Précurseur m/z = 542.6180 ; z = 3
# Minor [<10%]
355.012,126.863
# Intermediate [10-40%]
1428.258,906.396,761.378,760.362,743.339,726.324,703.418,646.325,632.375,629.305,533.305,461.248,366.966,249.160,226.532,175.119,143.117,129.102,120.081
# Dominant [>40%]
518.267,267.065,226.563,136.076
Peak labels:
| m/z | ion |
|---|---|
| 175.119 | y1 |
| 461.248 | y4 |
| 518.267 | y5 |
| 646.325 | y6 |
| 760.362 | y7 |
| 533.305 | b5 |
| 632.375 | b6 |
| 703.418 | b7 |
| 629.305 | y6-17 |
| 743.339 | y7-17 |
| 906.396 | y8-17 |
| 143.117 | a2 |
| 120.081 | Imm-F |
| 136.076 | Imm-Y |
Leading candidate: GIKFSVAYNQGNTAR
How sure: 99%
Monoisotopic mass: 1624.8322 Da
Cleavages seen: 8 of 14
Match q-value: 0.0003
Order taken from the database: G1-S5, N12-A14

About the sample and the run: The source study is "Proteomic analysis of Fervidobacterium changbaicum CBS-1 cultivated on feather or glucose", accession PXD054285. Organism(s): Fervidobacterium changbaicum. Experimental condition: strain: CBS-1; genome: CP026721. Digestion enzyme: trypsin. Note that the instrument was Orbitrap Exploris 480.